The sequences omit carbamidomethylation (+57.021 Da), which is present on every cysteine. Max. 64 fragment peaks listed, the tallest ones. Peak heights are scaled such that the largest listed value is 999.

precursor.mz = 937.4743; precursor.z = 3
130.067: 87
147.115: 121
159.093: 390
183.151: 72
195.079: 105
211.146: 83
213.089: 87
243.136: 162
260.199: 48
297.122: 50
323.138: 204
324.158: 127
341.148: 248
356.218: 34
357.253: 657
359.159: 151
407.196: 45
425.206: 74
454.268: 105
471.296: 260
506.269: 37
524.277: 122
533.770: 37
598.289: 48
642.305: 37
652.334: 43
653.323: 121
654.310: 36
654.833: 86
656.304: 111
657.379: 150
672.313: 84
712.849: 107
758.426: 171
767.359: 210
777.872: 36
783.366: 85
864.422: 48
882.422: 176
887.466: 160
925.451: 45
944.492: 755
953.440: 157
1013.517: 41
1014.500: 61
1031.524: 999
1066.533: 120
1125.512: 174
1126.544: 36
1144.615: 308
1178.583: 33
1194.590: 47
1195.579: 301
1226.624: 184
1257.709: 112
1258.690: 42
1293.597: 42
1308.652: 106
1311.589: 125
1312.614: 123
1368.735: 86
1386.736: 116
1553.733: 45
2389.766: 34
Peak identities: 147.115: y1, 159.093: imm(W), 183.151: int(PL-28), 211.146: int(PL), 213.089: b2-18, 243.136: int(IE), 260.199: y2, 324.158: int(PPE), 341.148: b3-18, 356.218: int(IEL), 357.253: y3, 359.159: b3, 425.206: int(PPET), 454.268: y4-17, 471.296: y4, 524.277: int(PPETV), 652.334: int(PPETVQ), 657.379: y5, 758.426: y6, 783.366: b7, 864.422: b8-18, 882.422: b8, 887.466: y7, 944.492: y8, 1013.517: y9-18, 1014.500: y9-17, 1031.524: y9, 1125.512: b10, 1144.615: y10, 1226.624: y21^2, 1257.709: y11, 1293.597: b11-18, 1311.589: b11, 1368.735: y12-18, 1386.736: y12, 1553.733: b13
Plausible peptides:
* ETQPPETVQN(+0.98)WIELLSGETWNPLK, 60%
* ETQPPETVQ(+0.98)NWIELLSGETWNPLK, 40%
The peaks do not settle the modification site.
Organism: Homo sapiens | Observed mass: 2809.401 Da

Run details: Species of origin: Homo sapiens. The protease used was trypsin. Fragmentation mode: HCD.